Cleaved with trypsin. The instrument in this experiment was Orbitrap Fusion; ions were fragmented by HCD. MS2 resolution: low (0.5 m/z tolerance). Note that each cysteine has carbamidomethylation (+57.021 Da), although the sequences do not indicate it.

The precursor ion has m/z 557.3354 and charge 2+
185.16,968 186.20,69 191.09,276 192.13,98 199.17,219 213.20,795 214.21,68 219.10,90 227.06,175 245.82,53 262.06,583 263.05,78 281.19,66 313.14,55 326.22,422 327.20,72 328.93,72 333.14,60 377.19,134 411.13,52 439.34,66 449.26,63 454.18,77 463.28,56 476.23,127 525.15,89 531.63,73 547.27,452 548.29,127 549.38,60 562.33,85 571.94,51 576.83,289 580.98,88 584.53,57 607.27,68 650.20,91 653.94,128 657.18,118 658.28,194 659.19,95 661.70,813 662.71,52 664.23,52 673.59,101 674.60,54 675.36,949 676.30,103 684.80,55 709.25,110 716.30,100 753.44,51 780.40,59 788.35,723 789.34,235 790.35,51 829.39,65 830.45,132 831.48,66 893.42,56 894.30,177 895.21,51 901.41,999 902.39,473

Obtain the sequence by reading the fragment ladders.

Given a precursor m/z of 557.3354 and a charge of 2+, the neutral mass equals 1112.656 Da.

y-ion ladder, read starting at the C-terminus, from H2O plus a proton (19.018):
y2 262.06: +243.04 = a mass that would fit D + K/Q, or E + N, or G + W, or R + S
y3 377.19: +115.13 = D
y4 476.23: +99.04 = V
y5 547.27: +71.04 = A
y6 675.36: +128.09 = K/Q
y7 788.35: +112.99 = L/I
y8 901.41: +113.06 = L/I
Delta (MH+ - last y): 212.25 = a mass that would fit D + P, or L/I + V

Reading the b ions from the N-terminus, with a proton (1.007) as the start:
b2 213.20: +212.19 = a mass that would fit D + P, or L/I + V
b3 326.22: +113.02 = L/I
b4 439.34: +113.12 = L/I

Together the steps give {212.19}LL(K/Q)AVD{243.04}, with each open stretch written as its mass. Any L could be I.

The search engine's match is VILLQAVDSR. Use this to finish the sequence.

The gap of 212.19 is VI, calculated 212.152.
The gap of 243.04 is SR, calculated 243.133.
Total: 1112.655 Da calculated, 1112.656 Da from the precursor.

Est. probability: 0.99
Fragment assignments:
y2 262.06
y3 377.19
y4 476.23
y5 547.27
y6 675.36
y7 788.35
y8 901.41
b2 213.20
b3 326.22
b4 439.34
y6-NH3 658.28
a2 185.16
y6-NH3 isotope 659.19
y6 isotope 676.30
y7 isotope 789.34
y8 isotope 902.39